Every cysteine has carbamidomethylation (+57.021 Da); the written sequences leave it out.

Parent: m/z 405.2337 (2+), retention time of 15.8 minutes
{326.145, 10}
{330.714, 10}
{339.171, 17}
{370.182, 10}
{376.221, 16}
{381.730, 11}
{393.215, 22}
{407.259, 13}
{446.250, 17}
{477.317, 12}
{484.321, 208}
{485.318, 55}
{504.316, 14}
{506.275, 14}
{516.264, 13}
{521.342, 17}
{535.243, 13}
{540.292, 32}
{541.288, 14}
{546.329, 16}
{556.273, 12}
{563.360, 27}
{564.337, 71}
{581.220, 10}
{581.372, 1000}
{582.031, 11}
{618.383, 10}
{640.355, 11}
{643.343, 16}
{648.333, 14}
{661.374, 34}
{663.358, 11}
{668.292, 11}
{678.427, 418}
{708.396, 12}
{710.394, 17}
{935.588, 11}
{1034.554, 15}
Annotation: y(4) = 484.321; int. PPPIV = 504.316; y(5) = 581.372; y(6) = 678.427
Top hit: MPPPIVR
Est. probability: 75%
Alternative assignments: none in contention

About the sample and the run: The sample analysed here came from Periconia digitata. The sample: strain: Y3 (CNCM I-4278); material: mycelium. Proteins were subjected to digestion with trypsin. MS/MS acquired on timsTOF Pro.